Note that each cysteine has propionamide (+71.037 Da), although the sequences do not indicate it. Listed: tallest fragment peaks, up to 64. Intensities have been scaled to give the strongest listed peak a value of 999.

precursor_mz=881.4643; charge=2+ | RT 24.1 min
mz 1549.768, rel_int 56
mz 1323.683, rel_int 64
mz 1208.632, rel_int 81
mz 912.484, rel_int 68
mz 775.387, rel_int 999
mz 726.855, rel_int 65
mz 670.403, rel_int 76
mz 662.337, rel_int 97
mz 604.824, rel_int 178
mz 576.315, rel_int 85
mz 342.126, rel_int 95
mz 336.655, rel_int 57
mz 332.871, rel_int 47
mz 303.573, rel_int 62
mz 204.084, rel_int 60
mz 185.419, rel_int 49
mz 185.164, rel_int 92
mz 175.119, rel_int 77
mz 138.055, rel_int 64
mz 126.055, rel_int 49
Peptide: VIPEDGPAAQNPGNVKR
Assignment confidence: near certain, 99%
Not ruled out: none
Modifications: none; Formula: C75H124N24O25; Calculated mass: 1760.9169 Da; Precursor error: -1.6 ppm; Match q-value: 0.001; Neutral mass: 1760.914 Da
Matched peaks:
y1: 175.119
a2: 185.164
internal-PED: 342.126
y11++: 576.315
y12++: 604.824
y13++: 662.337
y6: 670.403
y14++: 726.855
y15++: 775.387
y8: 912.484
y12: 1208.632
y13: 1323.683
y15: 1549.768

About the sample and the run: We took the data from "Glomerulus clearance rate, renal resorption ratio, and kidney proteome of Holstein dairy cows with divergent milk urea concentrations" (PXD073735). organism=Bos taurus. Sample conditions: strain: German Holstein; material: kidney cortex and medulla; medium: total mixed ration, 15% crude protein. Proteins were digested with trypsin. The data come from Q Exactive HF.